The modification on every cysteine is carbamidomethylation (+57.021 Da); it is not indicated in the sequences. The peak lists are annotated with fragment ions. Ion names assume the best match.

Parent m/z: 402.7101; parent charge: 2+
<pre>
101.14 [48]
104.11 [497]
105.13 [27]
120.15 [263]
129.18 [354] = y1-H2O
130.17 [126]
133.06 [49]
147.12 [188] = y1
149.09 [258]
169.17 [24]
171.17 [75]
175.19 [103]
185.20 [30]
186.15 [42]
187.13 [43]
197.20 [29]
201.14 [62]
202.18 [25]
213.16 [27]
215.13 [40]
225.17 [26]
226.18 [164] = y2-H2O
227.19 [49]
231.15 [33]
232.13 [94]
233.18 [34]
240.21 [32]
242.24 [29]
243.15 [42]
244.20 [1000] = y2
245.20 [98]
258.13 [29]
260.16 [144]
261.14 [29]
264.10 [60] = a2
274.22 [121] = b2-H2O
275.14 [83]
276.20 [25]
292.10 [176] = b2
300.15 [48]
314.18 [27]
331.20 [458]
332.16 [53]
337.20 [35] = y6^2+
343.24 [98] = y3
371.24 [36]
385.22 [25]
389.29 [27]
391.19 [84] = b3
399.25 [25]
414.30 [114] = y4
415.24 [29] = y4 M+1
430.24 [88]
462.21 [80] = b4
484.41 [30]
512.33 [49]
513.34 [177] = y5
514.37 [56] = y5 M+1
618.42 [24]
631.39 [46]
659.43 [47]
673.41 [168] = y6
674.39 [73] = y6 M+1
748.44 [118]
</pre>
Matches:
  MCVAVPK - near certain, 99%
PTMs: only the fixed ones | Molecular formula: C34H61N9O9S2 | Bond coverage: 6 of 6 | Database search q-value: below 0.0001 | Protein: Homoserine kinase (thrB, A9A532) | Protein's organism: Nitrosopumilus maritimus | Stretches of unproven order: none

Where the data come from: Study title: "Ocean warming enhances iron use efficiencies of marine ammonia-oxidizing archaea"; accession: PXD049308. Sample origin: Nitrosopumilus maritimus SCM1. Conditions of this sample: strain: SCM1; material: whole cells; medium: trace metal clean medium with 1 mM ammonia. Enzyme used for proteolysis: trypsin. Instrument used: Orbitrap Fusion. Low-resolution MS/MS; allow 0.5 m/z on fragment masses.